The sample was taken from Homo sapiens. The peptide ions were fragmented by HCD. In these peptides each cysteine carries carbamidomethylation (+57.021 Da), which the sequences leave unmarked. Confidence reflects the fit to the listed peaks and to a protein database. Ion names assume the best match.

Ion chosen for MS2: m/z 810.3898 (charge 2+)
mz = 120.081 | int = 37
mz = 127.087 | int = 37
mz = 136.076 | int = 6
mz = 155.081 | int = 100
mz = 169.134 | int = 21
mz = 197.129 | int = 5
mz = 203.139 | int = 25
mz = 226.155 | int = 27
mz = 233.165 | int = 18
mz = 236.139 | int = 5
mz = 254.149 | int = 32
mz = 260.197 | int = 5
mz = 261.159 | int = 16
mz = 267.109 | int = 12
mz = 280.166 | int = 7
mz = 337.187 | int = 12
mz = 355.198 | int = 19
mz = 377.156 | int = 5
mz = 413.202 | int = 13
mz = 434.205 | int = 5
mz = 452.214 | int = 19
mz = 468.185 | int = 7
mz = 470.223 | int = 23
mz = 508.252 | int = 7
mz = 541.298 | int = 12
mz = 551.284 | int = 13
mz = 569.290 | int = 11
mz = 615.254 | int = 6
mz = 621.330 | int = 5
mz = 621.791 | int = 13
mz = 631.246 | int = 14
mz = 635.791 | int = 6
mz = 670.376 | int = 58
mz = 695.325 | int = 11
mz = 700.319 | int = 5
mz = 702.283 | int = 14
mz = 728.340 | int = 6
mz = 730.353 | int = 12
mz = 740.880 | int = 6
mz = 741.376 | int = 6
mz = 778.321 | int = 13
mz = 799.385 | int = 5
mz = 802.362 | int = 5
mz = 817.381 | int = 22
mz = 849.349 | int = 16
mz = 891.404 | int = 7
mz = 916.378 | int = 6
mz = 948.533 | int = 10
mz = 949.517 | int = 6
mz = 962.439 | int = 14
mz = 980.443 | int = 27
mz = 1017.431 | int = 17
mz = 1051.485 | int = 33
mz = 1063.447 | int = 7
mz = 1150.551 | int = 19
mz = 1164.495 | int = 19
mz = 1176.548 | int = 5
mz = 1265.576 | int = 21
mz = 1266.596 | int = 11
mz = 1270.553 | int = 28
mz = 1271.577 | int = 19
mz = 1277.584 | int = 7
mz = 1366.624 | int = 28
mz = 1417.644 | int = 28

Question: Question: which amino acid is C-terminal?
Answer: Alanine (A)

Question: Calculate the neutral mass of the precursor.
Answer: Taking the proton mass 1.00728 off the m/z and then multiplying by 2 gives 1618.765 Da.

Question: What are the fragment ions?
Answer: y_2 +LA 203.139, y_7 730.353, y_8 +S 817.381, y_9 +Y 980.443, y_10 +A 1051.485, y_11 +V 1150.551, y_12 +D 1265.576, y_13 +T 1366.624, b_2 +GP 155.081, b_3 +V 254.149, b_4 +T 355.198, b_5 +D 470.223, b_6 +V 569.290, b_13 1270.553, b_13^2 635.791, b_14 +F 1417.644, y_9-H2O 962.439, b_3-H2O 236.139, b_4-H2O 337.187, b_5-H2O 452.214, b_6-H2O 551.284, b_14-H2O^2 700.319, a_2 127.087, a_3 226.155, a_6 541.298, int PV-CO 169.134, int PV 197.129, int FL-CO 233.165, int FL 261.159, int PVTD 413.202, immonium F 120.081, immonium Y 136.076

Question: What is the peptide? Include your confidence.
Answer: GPVTDVAYSHDGAFLA
Confidence: firm
Could also be: none